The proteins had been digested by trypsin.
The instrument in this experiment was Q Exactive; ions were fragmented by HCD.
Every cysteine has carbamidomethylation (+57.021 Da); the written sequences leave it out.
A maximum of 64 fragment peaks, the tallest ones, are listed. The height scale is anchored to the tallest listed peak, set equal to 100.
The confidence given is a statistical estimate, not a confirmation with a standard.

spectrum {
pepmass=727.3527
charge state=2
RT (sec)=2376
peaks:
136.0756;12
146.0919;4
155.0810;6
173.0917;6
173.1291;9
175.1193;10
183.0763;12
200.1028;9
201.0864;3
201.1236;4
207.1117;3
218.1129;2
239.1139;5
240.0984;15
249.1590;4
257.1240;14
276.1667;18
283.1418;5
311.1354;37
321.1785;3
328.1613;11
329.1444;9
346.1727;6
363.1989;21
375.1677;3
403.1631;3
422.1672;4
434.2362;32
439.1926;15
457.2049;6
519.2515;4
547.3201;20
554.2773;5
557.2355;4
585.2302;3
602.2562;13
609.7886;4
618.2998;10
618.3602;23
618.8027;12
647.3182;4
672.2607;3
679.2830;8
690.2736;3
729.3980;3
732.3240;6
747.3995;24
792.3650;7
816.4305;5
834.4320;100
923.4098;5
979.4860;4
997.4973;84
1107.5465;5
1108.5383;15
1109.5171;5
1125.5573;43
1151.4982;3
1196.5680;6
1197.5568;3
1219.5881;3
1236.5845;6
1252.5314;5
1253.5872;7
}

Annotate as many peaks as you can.
175.1193: y1 | 276.1667: y2 | 363.1989: y3 | 434.2362: y4 | 547.3201: y5 | 618.3602: y6 | 747.3995: y7 | 834.4320: y8 | 997.4973: y9 | 1125.5573: y10 | 201.0864: b2 | 329.1444: b3 | 457.2049: b4 | 346.1727: y3-NH3 | 979.4860: y9-H2O | 1107.5465: y10-H2O | 554.2773: y10-H2O++ | 1236.5845: y11-NH3 | 618.2998: y11-H2O++ | 618.8027: y11-NH3++ | 183.0763: b2-H2O | 311.1354: b3-H2O | 439.1926: b4-H2O | 602.2562: b5-H2O | 690.2736: b6-NH3 | 173.0917: a2 | 200.1028: internal AQ | 257.1240: internal QQ | 328.1613: internal AQQ | 136.0756: immonium Y

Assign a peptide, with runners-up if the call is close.
- EAQQYSEALASTR [0.99]

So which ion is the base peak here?
mz=834.4320; ion=y8; description=the last 8 residues (SEALASTR), charge 1+